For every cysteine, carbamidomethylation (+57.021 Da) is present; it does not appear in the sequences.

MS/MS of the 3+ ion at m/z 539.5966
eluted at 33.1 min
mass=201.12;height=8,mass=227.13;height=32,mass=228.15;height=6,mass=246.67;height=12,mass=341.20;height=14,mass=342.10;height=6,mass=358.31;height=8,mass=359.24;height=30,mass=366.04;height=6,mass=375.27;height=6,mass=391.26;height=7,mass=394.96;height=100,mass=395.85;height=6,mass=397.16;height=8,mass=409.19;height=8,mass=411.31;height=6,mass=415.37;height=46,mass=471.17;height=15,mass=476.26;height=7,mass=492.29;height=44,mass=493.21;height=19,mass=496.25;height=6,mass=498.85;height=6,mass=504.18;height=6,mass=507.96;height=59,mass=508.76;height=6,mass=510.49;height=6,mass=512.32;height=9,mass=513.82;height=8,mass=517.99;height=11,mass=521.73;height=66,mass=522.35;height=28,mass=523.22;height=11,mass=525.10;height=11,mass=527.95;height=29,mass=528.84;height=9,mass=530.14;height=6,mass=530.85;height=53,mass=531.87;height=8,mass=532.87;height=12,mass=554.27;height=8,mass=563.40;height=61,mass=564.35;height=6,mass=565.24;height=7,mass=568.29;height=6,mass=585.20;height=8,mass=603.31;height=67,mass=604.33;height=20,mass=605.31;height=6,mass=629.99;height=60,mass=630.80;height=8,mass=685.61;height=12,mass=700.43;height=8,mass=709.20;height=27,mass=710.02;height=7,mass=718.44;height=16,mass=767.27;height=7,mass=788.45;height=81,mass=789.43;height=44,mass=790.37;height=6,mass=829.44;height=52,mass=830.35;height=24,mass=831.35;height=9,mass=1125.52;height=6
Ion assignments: 492.29 is y4, 246.67 is y4++, 788.45 is y7 +PQA, 394.96 is y7++, 507.96 is y9++ +PE, 629.99 is y11++ +PM[+15.9949], 201.12 is b2 +VT, 359.24 is b4 +SA, 603.31 is b6 +PM[+15.9949], 700.43 is b7 +P, 829.44 is b8 +E, 415.37 is b8++, 527.95 is b10++ +PQ, 1125.52 is b11 +A, 718.44 is b14++ +PGR, 498.85 is y9-H2O++, 341.20 is b4-H2O, 554.27 is b11-H2O++, 563.40 is y5 or b11++, 493.21 is y4 iso1, 604.33 is b6 iso1, 789.43 is y7 iso1, 830.35 is b8 iso1
Potential peptides: {"VTSAPM[+15.9949]PEPQAPGRY": "secure, 98%"}
Mods: oxidation on M6
Calculated monoisotopic mass: 1615.7664 Da
Error: +0.9 ppm
Precursor neutral mass: 1615.768 Da
Order taken from the database: V1-T2, S3-A4, P5-M6, P9-Q10, P12-R14

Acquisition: Source organism: Homo sapiens. Sample conditions: method: Orbitrap Fusion Lumos, chymotrypsin digest, CID. Cleavage enzyme: chymotrypsin. Fragmentation | CID. Fragment masses are of low resolution, good to about 0.5 m/z.